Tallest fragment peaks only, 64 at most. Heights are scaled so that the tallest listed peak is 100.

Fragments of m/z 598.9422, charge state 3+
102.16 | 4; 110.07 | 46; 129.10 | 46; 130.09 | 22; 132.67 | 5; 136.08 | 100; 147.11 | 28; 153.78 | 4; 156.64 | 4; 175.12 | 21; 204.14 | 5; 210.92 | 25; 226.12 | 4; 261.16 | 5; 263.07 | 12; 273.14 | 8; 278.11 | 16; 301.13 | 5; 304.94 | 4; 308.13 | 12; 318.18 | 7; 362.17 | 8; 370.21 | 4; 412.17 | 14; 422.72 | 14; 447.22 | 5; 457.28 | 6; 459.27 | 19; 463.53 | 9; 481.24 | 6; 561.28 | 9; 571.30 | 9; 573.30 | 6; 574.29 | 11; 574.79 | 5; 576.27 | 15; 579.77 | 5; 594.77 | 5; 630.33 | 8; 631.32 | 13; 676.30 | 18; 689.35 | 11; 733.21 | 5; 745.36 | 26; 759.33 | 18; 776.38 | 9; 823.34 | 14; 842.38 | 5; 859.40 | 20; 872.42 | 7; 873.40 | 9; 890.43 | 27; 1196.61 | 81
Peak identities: y1 +R (175.12), y5 (574.29), y6 +G (631.32), y7 +N (745.36), y8 +N (859.40), b5 (561.28), b6 +D (676.30), b7 +M(ox) (823.34), b7²⁺ (412.17), y8-NH3 (842.38), b7-CH4SO (759.33), b8-CH4SO (872.42)
Possible identities:
1) KGEM(ox)VDM(ox)INNGNGEVR | near certain
Monoisotopic mass: 1793.8036 Da; Mass error: +0.6 ppm; Share of listed intensity explained: 22%; Bond coverage: 8 of 15; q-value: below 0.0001; Protein: Translational GTPase TypA (typA, A0AC62A2S1); Position in protein: 425-440

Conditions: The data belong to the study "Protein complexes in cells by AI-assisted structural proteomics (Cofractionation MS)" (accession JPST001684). Taxonomy: Bacillus subtilis subsp. subtilis str. 168. Experimental condition: strain: 168. Proteins were proteolysed with trypsin. Acquisition instrument: Q Exactive.